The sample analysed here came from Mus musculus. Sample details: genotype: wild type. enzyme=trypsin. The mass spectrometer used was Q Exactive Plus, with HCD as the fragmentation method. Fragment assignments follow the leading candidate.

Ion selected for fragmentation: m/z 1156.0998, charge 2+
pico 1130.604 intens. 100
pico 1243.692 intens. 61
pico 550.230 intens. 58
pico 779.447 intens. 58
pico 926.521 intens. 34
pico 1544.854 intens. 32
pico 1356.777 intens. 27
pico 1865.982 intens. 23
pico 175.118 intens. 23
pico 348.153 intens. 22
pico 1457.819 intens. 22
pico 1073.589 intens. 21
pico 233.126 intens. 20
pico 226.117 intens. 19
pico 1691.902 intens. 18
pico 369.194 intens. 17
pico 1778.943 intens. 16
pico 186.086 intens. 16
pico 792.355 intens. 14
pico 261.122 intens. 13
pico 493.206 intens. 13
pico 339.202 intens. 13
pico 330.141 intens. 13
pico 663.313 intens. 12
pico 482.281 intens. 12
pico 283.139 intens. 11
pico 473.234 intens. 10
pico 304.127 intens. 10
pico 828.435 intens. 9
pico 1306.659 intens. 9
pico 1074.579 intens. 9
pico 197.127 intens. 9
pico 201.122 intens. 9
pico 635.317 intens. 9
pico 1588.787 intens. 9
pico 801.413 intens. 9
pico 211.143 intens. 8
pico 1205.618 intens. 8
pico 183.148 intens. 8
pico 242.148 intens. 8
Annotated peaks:
| m/z | ion |
|---|---|
| 175.118 | y1 |
| 186.086 | b2 |
| 201.122 | int. SI |
| 233.126 | int. PY-CO |
| 261.122 | int. PY |
| 283.139 | b3 |
| 330.141 | int. PYS-H2O |
| 348.153 | int. PYS |
| 369.194 | y2 |
| 482.281 | y3 |
| 779.447 | y6 |
| 926.521 | y7 |
| 1073.589 | y8 |
| 1130.604 | y9 |
| 1243.692 | y10 |
| 1356.777 | y11 |
| 1457.819 | y12 |
| 1544.854 | y13 |
| 1691.902 | y14 |
| 1778.943 | y15 |
| 1865.982 | y16 |
First choice: ANPYSSFSTLLGFFPSIIH[+57.0215]R
Conf.: 90%
Formula: C109H159N27O29
Error: +2.3 ppm
Explained intensity: 70%
Cleavages seen: 16 of 19